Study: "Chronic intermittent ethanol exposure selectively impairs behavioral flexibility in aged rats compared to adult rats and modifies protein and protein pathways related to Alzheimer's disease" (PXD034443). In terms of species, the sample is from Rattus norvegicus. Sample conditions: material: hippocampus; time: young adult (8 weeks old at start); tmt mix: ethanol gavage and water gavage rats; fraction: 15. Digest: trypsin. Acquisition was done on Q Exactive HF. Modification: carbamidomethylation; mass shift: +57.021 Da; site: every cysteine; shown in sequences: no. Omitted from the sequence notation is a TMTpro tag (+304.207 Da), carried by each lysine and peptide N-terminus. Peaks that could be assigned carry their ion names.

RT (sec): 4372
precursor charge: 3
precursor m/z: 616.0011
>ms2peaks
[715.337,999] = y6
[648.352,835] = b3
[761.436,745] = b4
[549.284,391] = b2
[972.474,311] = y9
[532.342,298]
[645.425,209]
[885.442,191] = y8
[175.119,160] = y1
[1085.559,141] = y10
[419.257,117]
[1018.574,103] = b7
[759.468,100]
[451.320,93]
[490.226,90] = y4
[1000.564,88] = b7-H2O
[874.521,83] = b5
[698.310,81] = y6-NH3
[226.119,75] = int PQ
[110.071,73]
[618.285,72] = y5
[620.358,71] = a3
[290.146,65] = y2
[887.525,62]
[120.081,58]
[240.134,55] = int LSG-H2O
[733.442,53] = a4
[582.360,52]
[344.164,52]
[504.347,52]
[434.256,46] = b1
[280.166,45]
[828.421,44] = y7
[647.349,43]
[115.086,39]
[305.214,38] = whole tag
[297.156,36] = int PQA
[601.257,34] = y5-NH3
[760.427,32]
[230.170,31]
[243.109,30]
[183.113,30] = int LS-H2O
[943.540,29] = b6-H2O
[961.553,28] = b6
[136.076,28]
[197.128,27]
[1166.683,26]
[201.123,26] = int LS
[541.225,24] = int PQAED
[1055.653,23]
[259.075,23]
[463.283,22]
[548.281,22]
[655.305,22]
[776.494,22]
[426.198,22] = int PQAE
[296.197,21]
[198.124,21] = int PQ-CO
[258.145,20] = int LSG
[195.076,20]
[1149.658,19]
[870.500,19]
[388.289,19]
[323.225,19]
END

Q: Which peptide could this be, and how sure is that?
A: EDVILSGLPQAEDR, probability 99%

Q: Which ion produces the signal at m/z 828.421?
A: For m/z 828.421, the assignment is y7: the last 7 residues (LPQAEDR), charge 1+.

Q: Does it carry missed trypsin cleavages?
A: None present.